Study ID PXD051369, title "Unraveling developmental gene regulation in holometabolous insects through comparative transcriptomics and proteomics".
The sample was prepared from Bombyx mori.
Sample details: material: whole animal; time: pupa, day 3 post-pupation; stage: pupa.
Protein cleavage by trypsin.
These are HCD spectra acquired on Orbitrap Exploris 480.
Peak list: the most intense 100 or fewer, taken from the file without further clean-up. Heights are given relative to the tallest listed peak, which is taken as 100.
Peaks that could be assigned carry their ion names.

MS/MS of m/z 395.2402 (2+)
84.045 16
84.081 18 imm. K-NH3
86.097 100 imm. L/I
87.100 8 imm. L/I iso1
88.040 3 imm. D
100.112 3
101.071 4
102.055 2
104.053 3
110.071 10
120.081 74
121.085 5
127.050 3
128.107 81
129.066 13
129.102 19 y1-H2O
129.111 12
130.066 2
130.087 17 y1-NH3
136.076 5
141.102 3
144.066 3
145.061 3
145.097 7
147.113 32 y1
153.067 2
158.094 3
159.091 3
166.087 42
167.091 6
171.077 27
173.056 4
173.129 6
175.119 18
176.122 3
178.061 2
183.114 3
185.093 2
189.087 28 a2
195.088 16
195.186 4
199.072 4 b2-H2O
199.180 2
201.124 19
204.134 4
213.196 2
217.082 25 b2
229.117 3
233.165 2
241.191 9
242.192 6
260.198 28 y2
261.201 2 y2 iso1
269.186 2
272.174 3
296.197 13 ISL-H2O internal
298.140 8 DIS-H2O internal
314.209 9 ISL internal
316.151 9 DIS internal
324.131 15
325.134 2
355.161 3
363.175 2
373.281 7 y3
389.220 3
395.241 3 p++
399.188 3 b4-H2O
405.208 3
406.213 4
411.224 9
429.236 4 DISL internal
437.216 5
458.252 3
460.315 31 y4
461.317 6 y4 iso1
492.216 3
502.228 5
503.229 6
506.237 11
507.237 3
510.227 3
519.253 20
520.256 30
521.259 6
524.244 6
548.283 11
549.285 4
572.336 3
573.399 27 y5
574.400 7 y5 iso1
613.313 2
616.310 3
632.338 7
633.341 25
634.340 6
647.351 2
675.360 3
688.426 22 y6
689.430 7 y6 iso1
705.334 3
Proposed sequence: TDISLLK [0.99]
Mods: none | Molecular formula: C35H64N8O12 | Mass error: +1.9 ppm | Observed mass: 788.466 Da